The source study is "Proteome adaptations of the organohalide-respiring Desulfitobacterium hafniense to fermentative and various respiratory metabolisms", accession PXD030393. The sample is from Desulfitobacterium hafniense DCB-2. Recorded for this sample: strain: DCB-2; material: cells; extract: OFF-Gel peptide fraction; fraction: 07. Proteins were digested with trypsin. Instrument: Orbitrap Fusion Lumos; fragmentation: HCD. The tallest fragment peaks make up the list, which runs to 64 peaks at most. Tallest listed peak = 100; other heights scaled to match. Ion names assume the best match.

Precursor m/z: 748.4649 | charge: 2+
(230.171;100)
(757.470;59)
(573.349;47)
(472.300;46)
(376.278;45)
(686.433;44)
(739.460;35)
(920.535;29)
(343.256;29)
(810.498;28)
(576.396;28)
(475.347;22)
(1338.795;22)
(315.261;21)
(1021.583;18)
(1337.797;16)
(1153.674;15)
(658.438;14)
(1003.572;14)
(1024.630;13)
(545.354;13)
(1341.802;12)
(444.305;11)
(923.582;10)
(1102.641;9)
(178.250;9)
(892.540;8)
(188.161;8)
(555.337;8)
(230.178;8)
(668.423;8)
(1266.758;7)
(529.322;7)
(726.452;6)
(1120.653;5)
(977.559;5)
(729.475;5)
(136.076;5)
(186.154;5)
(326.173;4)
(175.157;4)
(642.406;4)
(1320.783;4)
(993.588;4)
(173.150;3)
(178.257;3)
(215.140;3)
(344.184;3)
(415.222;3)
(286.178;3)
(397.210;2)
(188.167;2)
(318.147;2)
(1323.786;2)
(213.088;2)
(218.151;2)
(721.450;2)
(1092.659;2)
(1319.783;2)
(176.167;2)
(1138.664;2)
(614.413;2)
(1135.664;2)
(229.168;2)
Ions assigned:
- 376.28: y1 +K(+229.16)
- 475.35: y2 +V
- 576.40: y3 +T
- 739.46: y4 +Y
- 810.50: y5 +A
- 923.58: y6 +L
- 1024.63: y7 +T
- 1153.67: y8 +E
- 343.26: b1 +(+229.16)-L
- 472.30: b2 +E
- 573.35: b3 +T
- 686.43: b4 +L
- 757.47: b5 +A
- 920.54: b6 +Y
- 1021.58: b7 +T
- 1120.65: b8 +V
- 721.45: y4-H2O
- 1135.66: y8-H2O
- 555.34: b3-H2O
- 668.42: b4-H2O
- 1003.57: b7-H2O
- 1102.64: b8-H2O
- 315.26: a1
- 444.31: a2
- 545.35: a3
- 658.44: a4
- 729.48: a5
- 892.54: a6
- 993.59: a7
- 1092.66: a8
- 215.14: int(TL)
- 286.18: int(TLA)
- 326.17: int(ETL-H2O)
- 344.18: int(ETL)
- 415.22: int(ETLA)
- 136.08: Imm-Y
- 230.17: whole tag
Likeliest peptide: (+229.16)-LETLAYTVK(+229.16), secure
Precursor error: +6.0 ppm
Explained intensity: 83%
Bond coverage: 8 of 8
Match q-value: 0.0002
Protein match: NADH dehydrogenase (Quinone) (Dhaf_1397, B8FNS8)
Location: 488-496
Protein's organism: Desulfitobacterium hafniense
Precursor neutral mass: 1494.915 Da